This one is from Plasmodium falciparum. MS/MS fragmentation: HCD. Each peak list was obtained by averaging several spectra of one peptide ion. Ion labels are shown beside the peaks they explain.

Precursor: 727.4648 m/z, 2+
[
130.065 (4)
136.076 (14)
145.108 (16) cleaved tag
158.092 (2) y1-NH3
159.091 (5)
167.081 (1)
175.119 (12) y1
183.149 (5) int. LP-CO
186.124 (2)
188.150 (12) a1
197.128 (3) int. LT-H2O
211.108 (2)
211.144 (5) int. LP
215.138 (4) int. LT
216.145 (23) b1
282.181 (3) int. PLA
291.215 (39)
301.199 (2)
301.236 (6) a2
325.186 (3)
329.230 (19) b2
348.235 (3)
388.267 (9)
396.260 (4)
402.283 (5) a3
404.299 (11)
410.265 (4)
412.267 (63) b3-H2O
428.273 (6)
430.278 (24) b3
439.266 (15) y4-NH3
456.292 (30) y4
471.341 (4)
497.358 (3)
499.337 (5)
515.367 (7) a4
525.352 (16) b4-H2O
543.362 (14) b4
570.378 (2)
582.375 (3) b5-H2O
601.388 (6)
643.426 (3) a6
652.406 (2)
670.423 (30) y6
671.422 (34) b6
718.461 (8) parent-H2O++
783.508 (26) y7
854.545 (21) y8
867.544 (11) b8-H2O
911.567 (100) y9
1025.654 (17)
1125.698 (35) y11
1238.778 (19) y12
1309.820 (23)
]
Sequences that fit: {"[iTRAQ4plex]-ALTLGALTLPLAR": "99%"}
Modifications: an iTRAQ 4-plex tag on the N-terminus
Calculated mass: 1452.9150 Da